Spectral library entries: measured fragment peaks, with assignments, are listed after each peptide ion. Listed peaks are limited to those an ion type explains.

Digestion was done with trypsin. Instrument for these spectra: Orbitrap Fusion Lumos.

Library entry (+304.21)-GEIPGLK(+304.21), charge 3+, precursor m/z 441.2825
155.081(0.154) [int. PG],
268.165(0.030) [int. IPG],
305.214(0.044) [whole tag],
359.742(0.196) [y4^2],
362.236(0.100) [b1],
451.320(0.623) [y1],
463.283(0.229) [a2],
491.278(1.000) [b2],
564.404(0.194) [y2],
576.367(0.195) [a3],
586.350(0.011) [b3-H2O],
603.415(0.011) [y3-H2O],
604.362(0.462) [b3],
621.425(0.491) [y3],
701.413(0.014) [b4],
718.478(0.126) [y4],
758.436(0.148) [b5]
How sure: high, 99%